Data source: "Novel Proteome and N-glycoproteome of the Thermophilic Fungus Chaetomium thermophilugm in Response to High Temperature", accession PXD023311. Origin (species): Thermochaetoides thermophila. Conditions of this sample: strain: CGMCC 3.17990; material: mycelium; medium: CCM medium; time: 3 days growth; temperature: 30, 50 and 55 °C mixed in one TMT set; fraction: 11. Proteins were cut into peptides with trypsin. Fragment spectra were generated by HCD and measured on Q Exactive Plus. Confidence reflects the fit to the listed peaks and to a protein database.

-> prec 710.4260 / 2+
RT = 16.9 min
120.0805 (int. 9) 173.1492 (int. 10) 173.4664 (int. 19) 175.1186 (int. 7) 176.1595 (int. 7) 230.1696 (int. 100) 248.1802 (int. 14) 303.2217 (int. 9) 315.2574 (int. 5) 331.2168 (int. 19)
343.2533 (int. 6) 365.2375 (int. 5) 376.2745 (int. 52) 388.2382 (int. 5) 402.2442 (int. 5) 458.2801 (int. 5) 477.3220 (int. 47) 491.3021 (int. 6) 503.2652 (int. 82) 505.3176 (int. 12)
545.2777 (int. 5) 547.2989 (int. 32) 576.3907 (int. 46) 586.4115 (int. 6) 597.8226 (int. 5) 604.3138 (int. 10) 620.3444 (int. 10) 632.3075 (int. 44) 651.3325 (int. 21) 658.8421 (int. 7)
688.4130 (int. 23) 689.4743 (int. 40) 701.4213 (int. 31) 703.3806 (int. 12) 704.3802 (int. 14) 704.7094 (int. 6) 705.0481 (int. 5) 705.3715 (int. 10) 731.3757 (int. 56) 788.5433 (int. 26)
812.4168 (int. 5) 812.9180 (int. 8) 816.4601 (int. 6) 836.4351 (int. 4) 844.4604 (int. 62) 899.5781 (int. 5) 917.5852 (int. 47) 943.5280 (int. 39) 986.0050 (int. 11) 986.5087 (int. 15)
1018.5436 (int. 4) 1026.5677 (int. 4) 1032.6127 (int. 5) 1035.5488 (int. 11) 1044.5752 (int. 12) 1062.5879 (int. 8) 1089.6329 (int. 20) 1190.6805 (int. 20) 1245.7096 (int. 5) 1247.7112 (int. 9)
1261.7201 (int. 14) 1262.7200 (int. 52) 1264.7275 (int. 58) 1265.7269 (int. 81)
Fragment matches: {"376.2745": "y1", "477.3220": "y2", "576.3907": "y3", "689.4743": "y4", "788.5433": "y5", "917.5852": "y6", "1032.6127": "y7", "1089.6329": "y8", "331.2168": "b1", "388.2382": "b2", "503.2652": "b3", "632.3075": "b4", "731.3757": "b5", "844.4604": "b6", "943.5280": "b7", "1044.5752": "b8", "899.5781": "y6-H2O", "1026.5677": "b8-H2O", "303.2217": "a1", "604.3138": "a4", "703.3806": "a5", "816.4601": "a6", "701.4213": "precursor-H2O++", "230.1696": "cleaved tag"}
Ranked matches:
1. [+229.1629]-TGDEVIVTK[+229.1629] - 99%
Bond coverage: 8 of 8; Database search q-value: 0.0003; Precursor neutral mass: 1418.837 Da; Residues whose order the peaks leave open: none